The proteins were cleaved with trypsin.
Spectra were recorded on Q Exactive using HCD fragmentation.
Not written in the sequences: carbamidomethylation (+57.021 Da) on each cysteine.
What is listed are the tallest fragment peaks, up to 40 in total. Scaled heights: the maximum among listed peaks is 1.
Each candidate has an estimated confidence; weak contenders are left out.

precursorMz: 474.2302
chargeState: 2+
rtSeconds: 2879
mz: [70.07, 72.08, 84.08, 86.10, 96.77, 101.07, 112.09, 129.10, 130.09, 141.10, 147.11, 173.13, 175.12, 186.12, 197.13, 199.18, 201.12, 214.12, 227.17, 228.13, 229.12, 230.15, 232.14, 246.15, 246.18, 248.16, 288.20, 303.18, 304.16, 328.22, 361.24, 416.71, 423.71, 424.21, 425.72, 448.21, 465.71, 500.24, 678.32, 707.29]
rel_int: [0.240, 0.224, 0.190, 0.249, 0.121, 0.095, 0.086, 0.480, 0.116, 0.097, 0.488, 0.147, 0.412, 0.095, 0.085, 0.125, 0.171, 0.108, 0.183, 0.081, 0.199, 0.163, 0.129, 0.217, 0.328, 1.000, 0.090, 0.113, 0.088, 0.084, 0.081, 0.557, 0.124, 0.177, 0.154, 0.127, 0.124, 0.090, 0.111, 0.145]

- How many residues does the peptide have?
  8 residues.

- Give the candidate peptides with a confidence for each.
  DLRDSEGR
Assignment confidence: 0.98

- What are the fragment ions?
  y7++	416.71
y1+	175.12
imm(L/I)	86.10
b2+	229.12
a2+	201.12
y2+	232.14
y4+	448.21
parent-NH3++	465.71
b4+	500.24
imm(R-NH3)	112.09

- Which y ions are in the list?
  y1, y2, y4 and y7.